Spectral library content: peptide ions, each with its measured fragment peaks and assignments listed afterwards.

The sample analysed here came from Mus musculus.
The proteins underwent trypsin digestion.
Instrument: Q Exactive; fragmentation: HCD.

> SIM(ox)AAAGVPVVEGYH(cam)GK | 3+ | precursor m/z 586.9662
173.128 (100) (a2)
1042.530 (99) (y9)
206.078 (78)
846.407 (57) (y7)
129.102 (44) (y1-H2O)
602.334 (44)
747.339 (41) (y6)
618.296 (40)
171.149 (32)
167.081 (31)
147.112 (30) (y1)
1122.529 (30)
136.075 (29) (immonium Y)
169.133 (29)
195.076 (28)
521.769 (26) (y9 2+)
219.079 (26)
197.128 (25)
561.769 (24)
201.122 (23) (b2)
203.102 (22)
218.149 (22)
171.075 (19)
130.086 (19) (y1-NH3)
509.244 (19)
945.474 (19) (y8)
880.420 (17)
308.105 (16)
280.110 (16)
175.118 (16)
398.213 (15) (y3)
127.086 (15)
200.102 (15) (int. AAG)
348.158 (14) (b3)
974.477 (14)
290.115 (14) (int. M(ox)AA)
416.154 (14)
191.084 (14)
246.180 (14)
310.102 (14)
453.244 (14)
466.276 (13)
271.175 (12)
717.355 (12) (b8)
199.070 (12)
1017.477 (12)
185.091 (11)
418.174 (11)
675.328 (11)
503.280 (11)
314.170 (11)
231.096 (10)
272.105 (10)
271.139 (10) (int. AAAG)
282.107 (10)
1198.619 (10) (b13)
319.160 (10)
133.043 (10)
140.070 (10)
976.430 (10)
204.134 (10) (y2)
517.241 (10)
653.356 (9) (b8-CH4SO)
143.081 (9)
Assignment confidence: fairly confident

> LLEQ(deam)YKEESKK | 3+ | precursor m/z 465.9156
129.102 (100) (y1-H2O)
501.301 (84)
204.645 (69)
199.180 (55) (a2)
147.112 (40) (y1)
130.086 (29) (y1-NH3)
136.075 (27) (immonium Y)
299.134 (25)
204.633 (22)
576.280 (20) (y9-H2O 2+)
188.102 (19)
216.097 (19)
620.323 (17) (y5)
585.284 (17) (y9 2+)
259.091 (14)
243.133 (14)
202.081 (14)
303.202 (14)
302.883 (14)
215.138 (13)
641.826 (13) (y10 2+)
104.107 (12)
715.433 (12)
818.457 (12)
588.333 (12)
731.425 (12)
911.477 (11) (y7)
231.097 (11)
175.118 (11)
614.385 (11)
748.419 (10) (y6)
216.134 (10)
292.165 (10)
511.760 (10) (y8-H2O 2+)
227.175 (9) (b2)
409.733 (9)
362.238 (9) (y3)
281.123 (9)
730.406 (9) (y6-H2O)
171.076 (8)
483.293 (8)
110.071 (8)
491.282 (8) (y4)
602.313 (8) (y5-H2O)
355.196 (8)
173.128 (8)
659.368 (7)
372.176 (7) (int. LEQ(deam))
102.055 (7) (immonium E)
129.065 (7)
143.081 (7)
337.186 (7)
1040.525 (7) (y8)
567.276 (6)
258.144 (6)
414.236 (6)
201.123 (6)
404.248 (6)
661.280 (6)
395.171 (5)
414.151 (5)
456.246 (5) (y7 2+)
517.297 (5)
414.183 (5)
Assignment confidence: confident

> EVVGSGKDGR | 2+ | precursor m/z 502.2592
201.122 (100) (a2)
676.335 (78) (y7)
72.081 (71) (immonium V)
232.140 (61) (y2)
229.117 (50) (b2)
775.403 (49) (y8)
388.205 (34) (y8 2+)
183.112 (27)
338.671 (27) (y7 2+)
206.610 (21)
129.102 (20) (int. VG-CO)
532.282 (20) (y5)
619.314 (18) (y6)
84.081 (15) (immonium K-NH3)
211.107 (15) (b2-H2O)
493.255 (13) (p-H2O 2+)
347.166 (13) (y3)
86.097 (12)
175.118 (11) (y1)
70.065 (11)
310.158 (8) (y6 2+)
102.055 (8) (a1)
329.666 (6) (y7-H2O 2+)
310.176 (6) (b3-H2O)
379.200 (5) (y8-H2O 2+)
147.112 (5)
157.097 (5) (int. VG)
156.101 (5)
171.149 (5)
427.193 (5)
112.087 (5) (immonium R-NH3)
110.071 (4)
658.325 (4) (y7-H2O)
475.259 (4) (y4)
437.738 (4) (y9 2+)
266.645 (4) (y5 2+)
84.045 (4) (immonium E-H2O)
136.075 (4)
186.123 (4) (int. GK)
244.129 (4) (int. KD)
232.153 (3)
445.205 (3)
282.179 (3)
312.165 (3)
130.086 (3)
143.081 (3)
659.308 (3) (y7-NH3)
158.092 (3) (y1-NH3)
185.127 (3)
302.885 (3)
138.091 (2)
483.686 (2)
141.101 (2)
675.328 (2)
544.272 (2)
676.402 (2)
143.117 (2)
484.250 (2)
226.118 (2)
260.197 (2)
145.060 (2) (int. GS)
75.146 (2)
74.060 (2)
215.113 (2) (y2-NH3)
Assignment confidence: confident

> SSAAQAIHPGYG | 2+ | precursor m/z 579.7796
228.097 (100) (b3-H2O)
516.256 (69)
393.176 (68) (y4)
86.097 (62) (immonium L/I)
110.071 (57) (immonium H)
157.060 (54) (b2-H2O)
206.010 (47)
251.102 (42)
206.022 (40)
147.076 (40) (a2)
136.075 (36) (immonium Y)
129.102 (34)
246.108 (29) (b3)
200.102 (27) (int. AQ)
84.081 (27)
175.071 (27) (b2)
101.071 (26) (immonium Q)
322.186 (25) (int. AIH)
129.065 (24)
825.390 (23) (y8-NH3)
714.354 (23) (y7)
530.234 (23) (y5)
271.139 (22) (int. AAQ)
175.118 (22)
84.045 (21) (immonium Q-NH3)
512.224 (20)
235.118 (19) (int. HP)
102.055 (18)
913.449 (18) (y9)
433.218 (16)
521.281 (16)
842.412 (15) (y8)
120.081 (15)
104.107 (15)
143.081 (14) (int. AA)
115.086 (14) (int. AA-CO)
239.102 (14) (y2)
147.112 (13)
318.144 (12) (int. PGY)
450.244 (12) (int. QAIH)
155.081 (12) (int. PG)
317.145 (11) (b4)
131.081 (11) (int. SA-CO)
262.150 (11)
159.076 (11) (int. SA)
592.318 (10)
302.869 (9)
393.201 (9)
112.076 (8)
431.701 (8)
342.176 (8) (int. AAQA)
596.326 (8)
187.069 (7)
183.077 (7)
248.159 (7)
432.232 (7)
984.487 (7) (y10)
799.379 (7)
623.506 (7)
304.176 (7)
373.185 (7)
643.319 (6) (y6)
510.227 (6)
130.086 (6)
Assignment confidence: confident